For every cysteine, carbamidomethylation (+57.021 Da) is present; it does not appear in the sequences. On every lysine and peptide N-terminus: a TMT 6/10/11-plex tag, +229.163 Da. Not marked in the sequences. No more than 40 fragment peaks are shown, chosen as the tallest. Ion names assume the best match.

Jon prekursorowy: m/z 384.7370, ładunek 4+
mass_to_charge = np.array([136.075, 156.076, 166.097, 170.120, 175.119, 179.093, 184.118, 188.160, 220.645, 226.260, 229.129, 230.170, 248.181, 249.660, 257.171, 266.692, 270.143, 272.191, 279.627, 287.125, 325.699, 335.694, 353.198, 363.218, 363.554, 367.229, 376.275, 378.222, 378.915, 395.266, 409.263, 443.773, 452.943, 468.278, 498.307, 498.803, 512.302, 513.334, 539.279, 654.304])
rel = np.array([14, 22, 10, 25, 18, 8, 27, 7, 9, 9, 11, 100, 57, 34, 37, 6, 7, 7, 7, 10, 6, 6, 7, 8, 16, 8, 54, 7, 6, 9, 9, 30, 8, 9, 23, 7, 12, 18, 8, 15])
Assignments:
376.28  y1
513.33  y2
257.17  y2²⁺
325.70  y3²⁺
409.26  b3²⁺
443.77  b4²⁺
512.30  b5²⁺
230.17  cleaved tag
Interpretation: KTES(-h2o)HHK [70%] / KT(-h2o)ESHHK [15%]

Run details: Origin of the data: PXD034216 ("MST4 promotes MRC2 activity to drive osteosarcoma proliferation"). Sample species: Homo sapiens. The study examines how the kinase MST4 drives osteosarcoma cell proliferation. SaOS-2 osteosarcoma cells overexpressing MST4 were compared with empty-vector control cells (three dish replicates each) by TMT-labelled quantitative proteomics, with follow-up PRM validation and siRNA knockdown of candidate proteins. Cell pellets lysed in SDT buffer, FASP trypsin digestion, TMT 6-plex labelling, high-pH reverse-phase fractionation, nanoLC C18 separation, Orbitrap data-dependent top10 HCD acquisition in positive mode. Recorded for this sample: strain: SaOS-2; material: osteosarcoma cells; tmt mix: MST4 overexpression and empty vector control, three replicates each. The digest was prepared with trypsin. These are HCD spectra acquired on Orbitrap Fusion.